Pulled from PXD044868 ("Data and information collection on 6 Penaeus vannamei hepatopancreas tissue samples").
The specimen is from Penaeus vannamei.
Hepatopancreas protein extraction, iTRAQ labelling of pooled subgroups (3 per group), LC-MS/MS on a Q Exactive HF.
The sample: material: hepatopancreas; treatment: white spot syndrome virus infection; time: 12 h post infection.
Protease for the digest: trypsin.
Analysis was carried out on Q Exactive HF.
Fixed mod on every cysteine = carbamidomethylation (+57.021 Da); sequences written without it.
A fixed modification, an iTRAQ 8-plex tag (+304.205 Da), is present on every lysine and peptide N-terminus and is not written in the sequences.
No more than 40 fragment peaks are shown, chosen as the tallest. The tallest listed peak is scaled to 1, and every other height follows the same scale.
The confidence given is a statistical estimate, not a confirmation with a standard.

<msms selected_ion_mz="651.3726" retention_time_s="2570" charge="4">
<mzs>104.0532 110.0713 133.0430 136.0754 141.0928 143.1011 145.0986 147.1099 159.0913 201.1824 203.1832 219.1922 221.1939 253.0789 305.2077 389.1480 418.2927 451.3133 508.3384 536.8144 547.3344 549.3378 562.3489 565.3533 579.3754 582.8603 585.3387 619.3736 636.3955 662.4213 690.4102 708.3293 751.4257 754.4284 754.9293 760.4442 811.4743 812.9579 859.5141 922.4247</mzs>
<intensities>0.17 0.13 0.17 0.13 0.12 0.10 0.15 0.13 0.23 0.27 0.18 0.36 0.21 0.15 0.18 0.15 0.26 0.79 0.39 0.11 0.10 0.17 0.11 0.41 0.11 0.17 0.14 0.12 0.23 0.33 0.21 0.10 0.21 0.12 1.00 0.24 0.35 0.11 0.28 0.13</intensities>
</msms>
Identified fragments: 451.31 is y1 +K | 508.34 is y2 +G | 636.40 is y3 +Q | 751.43 is y4 +D | 536.81 is b4++ | 585.34 is b5++ +P | 690.41 is b7++ +PL | 754.93 is b8++ +E | 811.47 is b9++ +I | 619.37 is y3-NH3 | 104.05 is immonium M | 136.08 is immonium Y
Interpretation: KYN[+0.9840]GPPLEIMVDQGK
Est. probability: 0.95
Modifications: deamidation on N3
Matched intensity: 43%
Cleavages seen: 9 of 14
Protein match: S-formylglutathione hydrolase (C7M84_002158, A0A3R7QHJ7)
Location: 182-196
Protein's organism: Penaeus vannamei
Stretches of unproven order: K1-G4, P6-L7, M10-V11